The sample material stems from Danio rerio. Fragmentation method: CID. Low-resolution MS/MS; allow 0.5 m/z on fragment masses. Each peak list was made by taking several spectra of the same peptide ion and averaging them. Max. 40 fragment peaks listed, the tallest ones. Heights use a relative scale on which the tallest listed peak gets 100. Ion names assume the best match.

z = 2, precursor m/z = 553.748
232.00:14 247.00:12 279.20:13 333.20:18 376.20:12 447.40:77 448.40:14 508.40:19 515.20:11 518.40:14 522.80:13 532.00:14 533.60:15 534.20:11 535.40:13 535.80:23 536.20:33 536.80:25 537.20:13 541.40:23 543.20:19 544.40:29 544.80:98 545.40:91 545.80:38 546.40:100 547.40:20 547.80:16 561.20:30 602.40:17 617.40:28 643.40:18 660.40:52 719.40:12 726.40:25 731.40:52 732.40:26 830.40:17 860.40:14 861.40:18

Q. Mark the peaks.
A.
m/z 333.20: y3+ +TGR
m/z 447.40: y4+ +N
m/z 546.40: y5+ +V
m/z 617.40: y6+ +A
m/z 731.40: y7+ +N
m/z 860.40: y8+ +E
m/z 247.00: b2+ +DM
m/z 376.20: b3+ +E
m/z 561.20: b5+ +NA
m/z 660.40: b6+ +V
m/z 543.20: b5-H2O+
m/z 544.80: parent-H2O++
m/z 448.40: y4+ iso1
m/z 547.40: y5+ iso1
m/z 732.40: y7+ iso1

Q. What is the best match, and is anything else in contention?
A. DMENAVNTGR - secure, 99%

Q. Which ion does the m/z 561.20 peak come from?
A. The ion b5+ gives the peak at m/z 561.20; it corresponds to the first 5 residues (DMENA), charge 1+.

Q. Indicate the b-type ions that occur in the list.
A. b2, b3, b5 and b6.

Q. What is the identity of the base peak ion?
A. For m/z 546.40, the assignment is y5+: the last 5 residues (VNTGR), charge 1+.

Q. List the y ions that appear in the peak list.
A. y3, y4, y5, y6, y7 and y8.